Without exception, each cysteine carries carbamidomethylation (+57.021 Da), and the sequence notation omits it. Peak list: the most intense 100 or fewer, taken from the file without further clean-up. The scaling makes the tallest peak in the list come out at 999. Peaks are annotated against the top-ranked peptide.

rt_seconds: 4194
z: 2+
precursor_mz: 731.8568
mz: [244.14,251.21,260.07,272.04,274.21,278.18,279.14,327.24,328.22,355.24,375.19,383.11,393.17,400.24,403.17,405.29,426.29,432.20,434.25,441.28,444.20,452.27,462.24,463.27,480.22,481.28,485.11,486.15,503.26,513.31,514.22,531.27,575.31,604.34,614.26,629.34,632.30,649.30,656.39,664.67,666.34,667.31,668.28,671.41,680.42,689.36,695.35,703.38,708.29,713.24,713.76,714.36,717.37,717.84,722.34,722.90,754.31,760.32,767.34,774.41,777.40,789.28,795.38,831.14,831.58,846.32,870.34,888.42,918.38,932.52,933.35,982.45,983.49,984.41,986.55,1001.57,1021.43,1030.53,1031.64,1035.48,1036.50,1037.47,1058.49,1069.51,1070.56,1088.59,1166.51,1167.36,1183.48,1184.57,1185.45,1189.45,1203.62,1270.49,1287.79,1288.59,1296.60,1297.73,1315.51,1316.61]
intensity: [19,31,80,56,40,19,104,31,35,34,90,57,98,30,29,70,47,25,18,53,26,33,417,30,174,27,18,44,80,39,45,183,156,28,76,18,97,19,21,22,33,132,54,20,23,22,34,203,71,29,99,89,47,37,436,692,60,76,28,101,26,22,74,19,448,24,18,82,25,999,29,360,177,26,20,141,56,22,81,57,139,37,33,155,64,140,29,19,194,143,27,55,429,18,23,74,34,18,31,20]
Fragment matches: [(274.21, "y2"), (405.29, "y3"), (462.24, "y4"), (575.31, "y5"), (703.38, "y6"), (774.41, "y7"), (831.58, "y8"), (932.52, "y9"), (1031.64, "y10"), (1088.59, "y11"), (1203.62, "y12"), (666.34, "y13(2+)"), (260.07, "b2"), (375.19, "b3"), (432.20, "b4"), (531.27, "b5"), (632.30, "b6"), (689.36, "b7"), (760.32, "b8"), (888.42, "b9"), (1001.57, "b10"), (1058.49, "b11"), (1189.45, "b12"), (1288.59, "b13"), (513.31, "b5-H2O"), (514.22, "b5-NH3"), (614.26, "b6-H2O"), (870.34, "b9-H2O"), (503.26, "a5"), (604.34, "a6"), (1030.53, "a11"), (722.90, "precursor-H2O(2+)"), (463.27, "y4 isotope"), (933.35, "y9 isotope")]
Ranked matches: {"MQDGVTGAQLGMVR": "99%"}
Modifications: none; Formula: C59H103N19O20S2; Explained intensity: 56%; Source protein: Pyruvate phosphate dikinase AMP/ATP-binding domain-containing protein (AB1Y20_016563, A0AB34IA73); Residues: 405-418; Order not fixed by the main ion series: none

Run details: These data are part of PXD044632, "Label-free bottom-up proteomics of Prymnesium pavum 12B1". The sample was prepared from Prymnesium parvum. Sample details: strain: 12B1; material: lyophilized cell pellet; extract: tryptic peptides (urea/SDS lysate). The protease here was trypsin. The measurements used Orbitrap Fusion as the mass spectrometer and CID for fragmentation. The fragment scans are low resolution (about ±0.5 m/z).